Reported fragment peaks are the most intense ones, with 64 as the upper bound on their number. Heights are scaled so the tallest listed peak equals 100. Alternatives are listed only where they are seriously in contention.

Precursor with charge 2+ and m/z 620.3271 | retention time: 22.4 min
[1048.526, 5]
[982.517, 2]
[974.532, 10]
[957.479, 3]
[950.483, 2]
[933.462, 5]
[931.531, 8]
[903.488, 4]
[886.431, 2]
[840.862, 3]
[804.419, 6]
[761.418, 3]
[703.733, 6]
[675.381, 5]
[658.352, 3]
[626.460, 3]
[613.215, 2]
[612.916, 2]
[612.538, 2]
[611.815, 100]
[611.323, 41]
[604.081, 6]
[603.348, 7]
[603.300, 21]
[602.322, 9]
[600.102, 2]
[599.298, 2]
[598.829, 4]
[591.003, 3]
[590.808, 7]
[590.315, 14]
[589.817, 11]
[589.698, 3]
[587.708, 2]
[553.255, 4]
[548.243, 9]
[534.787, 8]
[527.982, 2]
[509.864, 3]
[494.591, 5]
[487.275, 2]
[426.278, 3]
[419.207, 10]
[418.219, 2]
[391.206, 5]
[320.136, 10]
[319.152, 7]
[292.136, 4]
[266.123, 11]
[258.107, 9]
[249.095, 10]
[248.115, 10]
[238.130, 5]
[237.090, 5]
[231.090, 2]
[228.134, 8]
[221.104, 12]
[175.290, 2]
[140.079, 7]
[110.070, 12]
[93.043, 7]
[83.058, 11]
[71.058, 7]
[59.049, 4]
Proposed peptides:
* QHAVETK[Carbamyl]LDR: likely
Ions assigned:
- y5, 675.38
- y6, 804.42
- y7, 903.49
- y8, 974.53
- b2, 266.12
- b7(2+), 419.21
- y5-NH3, 658.35
- b2-H2O, 248.12
- b2-NH3, 249.10
- b3-H2O, 319.15
- b3-NH3, 320.14
- b4-H2O, 418.22
- b5-NH3, 548.24
- b8-NH3, 933.46
- b9-NH3, 1048.53
- a2, 238.13
- precursor-H2O(2+), 611.32
- precursor-NH3(2+), 611.82
- imm. H, 110.07

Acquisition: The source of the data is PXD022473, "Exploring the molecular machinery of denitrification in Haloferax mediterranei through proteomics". Source organism: Haloferax mediterranei ATCC 33500. Cleaved with trypsin. MS/MS fragmentation: CID.